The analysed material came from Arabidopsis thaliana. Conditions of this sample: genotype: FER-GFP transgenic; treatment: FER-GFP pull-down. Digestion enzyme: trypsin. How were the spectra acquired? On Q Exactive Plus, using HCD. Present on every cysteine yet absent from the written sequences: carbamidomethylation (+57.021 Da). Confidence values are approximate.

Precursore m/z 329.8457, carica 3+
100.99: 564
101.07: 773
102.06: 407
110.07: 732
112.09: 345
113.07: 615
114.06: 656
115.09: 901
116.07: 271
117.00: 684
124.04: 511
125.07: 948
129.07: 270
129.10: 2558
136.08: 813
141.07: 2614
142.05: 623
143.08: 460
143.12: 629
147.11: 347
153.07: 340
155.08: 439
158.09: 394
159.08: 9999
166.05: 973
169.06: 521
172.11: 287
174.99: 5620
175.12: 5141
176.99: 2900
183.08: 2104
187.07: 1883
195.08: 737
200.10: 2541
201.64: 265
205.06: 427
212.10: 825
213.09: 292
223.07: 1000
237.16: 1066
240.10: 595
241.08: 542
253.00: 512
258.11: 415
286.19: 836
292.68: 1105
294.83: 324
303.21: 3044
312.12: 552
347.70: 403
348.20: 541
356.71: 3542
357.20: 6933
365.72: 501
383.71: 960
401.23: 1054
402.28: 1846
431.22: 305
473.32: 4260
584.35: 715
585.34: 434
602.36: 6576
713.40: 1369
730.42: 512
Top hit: DAAQEAVKR (0.99)
Modifications: none; Theoretical neutral mass: 986.5145 Da; Explained intensity: 64%; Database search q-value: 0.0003
Fragment annotation:
159.08  a(2)
357.20  y(6)-NH3(2+)
602.36  y(5)
175.12  y(1)
473.32  y(4)
356.71  y(6)-H2O(2+)
303.21  y(2)
200.10  AQ internal
187.07  b(2)
402.28  y(3)
713.40  y(6)-NH3
292.68  y(5)-H2O(2+)
237.16  y(4)(2+)
401.23  y(7)(2+)
115.09  AA-CO internal
286.19  y(2)-NH3
101.07  imm(Q)
584.35  y(5)-H2O
240.10  b(3)-H2O
169.06  b(2)-H2O
730.42  y(6)
365.72  y(6)(2+)
143.08  AA internal
585.34  y(5)-NH3
258.11  b(3)
102.06  imm(E)
158.09  y(1)-NH3
112.09  imm(R-NH3)
172.11  AQ-CO internal
201.64  y(3)(2+)